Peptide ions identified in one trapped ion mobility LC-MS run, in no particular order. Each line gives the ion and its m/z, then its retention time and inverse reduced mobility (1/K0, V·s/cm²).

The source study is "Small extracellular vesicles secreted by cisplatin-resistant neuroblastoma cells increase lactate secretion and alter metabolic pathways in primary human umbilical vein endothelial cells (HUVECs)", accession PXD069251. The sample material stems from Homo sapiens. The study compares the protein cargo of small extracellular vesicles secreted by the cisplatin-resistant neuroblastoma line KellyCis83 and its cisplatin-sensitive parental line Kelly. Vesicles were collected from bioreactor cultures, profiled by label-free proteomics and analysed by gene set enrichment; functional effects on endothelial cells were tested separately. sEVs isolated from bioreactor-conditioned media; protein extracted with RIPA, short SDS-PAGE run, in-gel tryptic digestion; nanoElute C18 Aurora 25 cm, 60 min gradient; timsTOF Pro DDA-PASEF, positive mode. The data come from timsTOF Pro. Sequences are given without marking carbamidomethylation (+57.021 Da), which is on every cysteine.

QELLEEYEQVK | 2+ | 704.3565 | 30.0 min | 1.011
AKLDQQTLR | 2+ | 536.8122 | 10.6 min | 0.867
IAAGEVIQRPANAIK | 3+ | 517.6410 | 22.0 min | 0.800
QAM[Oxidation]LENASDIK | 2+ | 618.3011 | 15.5 min | 0.912
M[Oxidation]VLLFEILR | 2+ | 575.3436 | 51.8 min | 0.894
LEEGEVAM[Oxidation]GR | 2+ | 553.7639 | 12.0 min | 0.880
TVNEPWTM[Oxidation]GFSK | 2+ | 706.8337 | 29.4 min | 0.940
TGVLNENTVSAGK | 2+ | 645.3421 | 17.5 min | 0.923
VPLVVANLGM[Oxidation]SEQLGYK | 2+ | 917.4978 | 39.4 min | 1.101
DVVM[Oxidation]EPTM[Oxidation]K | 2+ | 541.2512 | 12.7 min | 0.829
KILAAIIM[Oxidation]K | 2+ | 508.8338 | 21.2 min | 0.849
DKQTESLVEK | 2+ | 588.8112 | 10.7 min | 0.889
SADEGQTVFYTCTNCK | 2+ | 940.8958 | 22.5 min | 1.099
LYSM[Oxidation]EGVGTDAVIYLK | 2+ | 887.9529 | 37.3 min | 1.101
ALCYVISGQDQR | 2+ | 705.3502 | 23.9 min | 0.982
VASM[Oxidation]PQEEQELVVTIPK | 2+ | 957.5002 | 34.1 min | 1.148
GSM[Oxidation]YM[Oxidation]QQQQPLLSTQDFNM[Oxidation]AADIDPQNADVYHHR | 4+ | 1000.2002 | 35.4 min | 1.056
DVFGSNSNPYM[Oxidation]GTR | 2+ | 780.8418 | 23.6 min | 0.994
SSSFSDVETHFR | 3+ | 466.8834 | 23.3 min | 0.753
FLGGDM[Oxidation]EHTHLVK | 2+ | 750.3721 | 15.7 min | 1.029
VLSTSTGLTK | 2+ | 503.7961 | 15.8 min | 0.843
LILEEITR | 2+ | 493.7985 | 32.8 min | 0.823
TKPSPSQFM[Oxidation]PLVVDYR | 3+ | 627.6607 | 30.9 min | 0.823
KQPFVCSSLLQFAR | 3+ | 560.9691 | 37.2 min | 0.818
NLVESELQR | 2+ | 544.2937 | 22.4 min | 0.867
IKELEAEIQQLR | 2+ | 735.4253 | 29.5 min | 1.002
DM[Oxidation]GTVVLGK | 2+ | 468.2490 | 17.0 min | 0.800
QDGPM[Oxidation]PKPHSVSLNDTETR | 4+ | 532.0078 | 13.3 min | 0.842
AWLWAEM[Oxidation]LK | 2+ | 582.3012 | 41.4 min | 0.903
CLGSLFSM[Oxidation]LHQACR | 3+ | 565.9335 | 33.6 min | 0.845